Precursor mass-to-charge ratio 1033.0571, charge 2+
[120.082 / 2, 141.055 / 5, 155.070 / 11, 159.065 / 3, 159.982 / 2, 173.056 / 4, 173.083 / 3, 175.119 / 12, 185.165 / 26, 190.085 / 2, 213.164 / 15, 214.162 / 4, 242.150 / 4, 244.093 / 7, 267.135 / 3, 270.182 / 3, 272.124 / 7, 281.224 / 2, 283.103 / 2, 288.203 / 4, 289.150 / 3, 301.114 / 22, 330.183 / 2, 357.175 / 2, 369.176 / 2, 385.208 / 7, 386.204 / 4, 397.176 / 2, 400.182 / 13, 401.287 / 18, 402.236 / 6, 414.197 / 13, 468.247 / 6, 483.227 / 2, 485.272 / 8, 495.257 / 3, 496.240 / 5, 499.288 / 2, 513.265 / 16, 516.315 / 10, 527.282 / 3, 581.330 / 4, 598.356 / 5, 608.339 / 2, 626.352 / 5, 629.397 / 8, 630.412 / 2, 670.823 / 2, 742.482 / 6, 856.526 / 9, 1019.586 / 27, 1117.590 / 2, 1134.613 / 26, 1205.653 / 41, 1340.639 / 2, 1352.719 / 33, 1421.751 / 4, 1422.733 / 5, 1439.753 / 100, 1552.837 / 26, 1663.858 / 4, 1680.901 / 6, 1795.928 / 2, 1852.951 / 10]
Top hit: IVGDQISFADYNLLDLLR (prob. 99%)
Modifications: none
Chemical formula: C94H149N23O29
Monoisotopic mass: 2064.0892 Da
Precursor mass error: +5.1 ppm
Intensity explained: 85%
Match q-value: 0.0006
Precursor neutral mass: 2064.100 Da
Peptide ends: one end was not made by the enzyme
Order not fixed by the main ion series: I1-V2
Interpreted peaks:
1439.753 y12
1205.653 y10
1352.719 y11
1019.586 y8
1552.837 y13
185.165 a2
1134.613 y9
301.114 int GDQ
401.287 y3
513.265 b5
400.182 int VGDQ
414.197 int GDQI
175.119 y1
1852.951 y16
516.315 y4
856.526 y7
485.272 a5
629.397 y5
244.093 int DQ
385.208 b4
272.124 int VGD
742.482 y6
1680.901 y14
496.240 b5-NH3
598.356 a6
1422.733 y12-NH3
626.352 b6
242.150 int QI
173.056 int GD
288.203 y2
1421.751 y12-H2O
1663.858 y14-NH3
270.182 b3
495.257 b5-H2O
608.339 b6-H2O
357.175 int DQI
1795.928 y15
499.288 y4-NH3
1117.590 y9-NH3
120.082 F immonium

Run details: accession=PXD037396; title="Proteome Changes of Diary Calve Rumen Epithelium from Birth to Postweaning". The sample derives from Bos taurus. Sample details: strain: Holstein; material: rumen epithelium. The peptides come from proteins digested with trypsin. Mass spectrometer: Q Exactive HF. Fragmentation method: HCD.